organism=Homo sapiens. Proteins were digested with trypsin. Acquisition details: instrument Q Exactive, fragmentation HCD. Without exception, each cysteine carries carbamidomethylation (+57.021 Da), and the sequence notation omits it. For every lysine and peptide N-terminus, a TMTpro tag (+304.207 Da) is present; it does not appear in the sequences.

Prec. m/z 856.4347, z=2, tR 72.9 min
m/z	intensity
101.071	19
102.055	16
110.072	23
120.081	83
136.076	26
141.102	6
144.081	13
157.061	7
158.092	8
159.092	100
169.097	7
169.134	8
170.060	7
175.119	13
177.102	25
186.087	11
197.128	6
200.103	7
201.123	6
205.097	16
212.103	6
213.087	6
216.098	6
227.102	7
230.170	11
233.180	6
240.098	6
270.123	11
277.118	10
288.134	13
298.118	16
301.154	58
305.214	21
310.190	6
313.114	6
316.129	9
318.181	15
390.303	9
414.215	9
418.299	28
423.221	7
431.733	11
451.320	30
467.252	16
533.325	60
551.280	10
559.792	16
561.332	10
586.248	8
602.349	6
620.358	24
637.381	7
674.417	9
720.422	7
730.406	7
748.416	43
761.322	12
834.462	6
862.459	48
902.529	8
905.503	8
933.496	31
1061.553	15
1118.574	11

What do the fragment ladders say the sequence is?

With m/z 856.4347 and charge 2+, the precursor has a neutral mass of 1710.855 Da.

The b series is read from the N-terminus and starts from a proton (1.007):
b1 418.299: +417.292 = L/I with the terminal +304.21
b2 533.325: +115.026 = D
b3 620.358: +87.033 = S
b4 748.416: +128.058 = Q
b5 862.459: +114.043 = N
b6 933.496: +71.037 = A
b7 1061.553: +128.057 = Q
b8 1118.574: +57.021 = G
Last b ion to whole peptide (MH+, less water): 575.28 = a gap, not read here

Reading, N- to C-terminus: LDSQNAQG(575.28 Da) (unresolved stretches are given as masses). Read L as L or I.

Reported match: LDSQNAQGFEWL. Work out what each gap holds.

575.28: FEWL, 575.274 by calculation
Calculated mass 1710.854 Da; observed 1710.855 Da.

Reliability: near certain, 99%
Identified fragments: 318.181 = y_2 | 418.299 = b_1 | 533.325 = b_2 | 620.358 = b_3 | 748.416 = b_4 | 862.459 = b_5 | 933.496 = b_6 | 1061.553 = b_7 | 1118.574 = b_8 | 602.349 = b_3-H2O | 730.406 = b_4-H2O | 390.303 = a_1 | 720.422 = a_4 | 834.462 = a_5 | 905.503 = a_6 | 158.092 = int. NA-CO | 177.102 = int. GF-CO | 186.087 = int. NA | 200.103 = int. AQ | 205.097 = int. GF | 216.098 = int. SQ | 277.118 = int. FE | 288.134 = int. EW-CO | 298.118 = int. EW-H2O | 316.129 = int. EW | 101.071 = imm Q | 102.055 = imm E | 120.081 = imm F | 159.092 = imm W | 305.214 = whole tag